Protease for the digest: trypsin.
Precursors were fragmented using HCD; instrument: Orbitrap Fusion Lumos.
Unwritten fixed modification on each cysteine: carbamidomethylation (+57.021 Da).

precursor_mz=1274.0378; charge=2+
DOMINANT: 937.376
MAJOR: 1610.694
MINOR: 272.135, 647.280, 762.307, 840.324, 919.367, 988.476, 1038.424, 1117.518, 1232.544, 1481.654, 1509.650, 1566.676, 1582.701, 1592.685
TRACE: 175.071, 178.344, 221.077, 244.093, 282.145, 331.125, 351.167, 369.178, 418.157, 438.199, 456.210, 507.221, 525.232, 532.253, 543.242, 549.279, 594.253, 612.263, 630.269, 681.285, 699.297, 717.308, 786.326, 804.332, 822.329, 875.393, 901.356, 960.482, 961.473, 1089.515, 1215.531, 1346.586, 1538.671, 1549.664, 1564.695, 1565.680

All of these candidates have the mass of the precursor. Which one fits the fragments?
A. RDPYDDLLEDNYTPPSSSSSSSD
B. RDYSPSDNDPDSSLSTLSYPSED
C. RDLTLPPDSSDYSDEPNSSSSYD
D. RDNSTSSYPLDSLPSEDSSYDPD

Candidate A. Matched b and y ion counts: 15 for A, 2 for B, 1 for C and 2 for D.

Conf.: secure, 99%
Marked peaks: 175.07: int(SS), 221.08: y2, 272.14: b2, 282.15: int(PPS), 369.18: int(PPSS), 456.21: int(PPSSS), 532.25: b4, 543.24: int(PPSSSS), 647.28: b5, 762.31: b6, 840.32: y9, 875.39: b7, 919.37: y10-H2O, 937.38: y10, 960.48: a8, 988.48: b8, 1038.42: y11, 1117.52: b9, 1232.54: b10, 1346.59: b11, 1481.65: a12, 1509.65: b12, 1582.70: a13, 1592.69: b13-H2O, 1610.69: b13